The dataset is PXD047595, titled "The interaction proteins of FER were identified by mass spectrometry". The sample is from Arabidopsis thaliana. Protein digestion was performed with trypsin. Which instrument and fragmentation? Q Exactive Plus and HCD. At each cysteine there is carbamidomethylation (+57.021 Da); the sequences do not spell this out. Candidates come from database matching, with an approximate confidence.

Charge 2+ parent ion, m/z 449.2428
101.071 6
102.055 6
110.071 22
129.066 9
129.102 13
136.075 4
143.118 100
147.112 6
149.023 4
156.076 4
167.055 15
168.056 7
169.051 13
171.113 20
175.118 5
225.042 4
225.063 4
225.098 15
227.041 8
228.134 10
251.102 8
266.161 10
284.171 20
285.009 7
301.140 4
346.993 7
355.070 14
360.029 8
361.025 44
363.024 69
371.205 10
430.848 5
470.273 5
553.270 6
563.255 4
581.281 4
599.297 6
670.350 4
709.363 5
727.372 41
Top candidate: AVGAEVSHK [99%]
Mods: none | Molecular formula: C38H64N12O13 | Monoisotopic mass: 896.4716 Da | Error: -0.6 ppm | Explained intensity: 55% | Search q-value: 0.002 | Neutral mass: 896.471 Da | Order not fixed by the main ion series: A1-V2, A4-E5
Fragment annotation: 101.071 -> int(GA-CO), 102.055 -> E immonium, 110.071 -> H immonium, 129.066 -> int(GA), 129.102 -> y(1)-H2O, 143.118 -> a(2), 147.112 -> y(1), 171.113 -> b(2), 225.098 -> int(SH), 228.134 -> b(3), 266.161 -> y(2)-H2O, 284.171 -> y(2), 371.205 -> y(3), 470.273 -> y(4), 670.350 -> y(6), 709.363 -> y(7)-H2O, 727.372 -> y(7)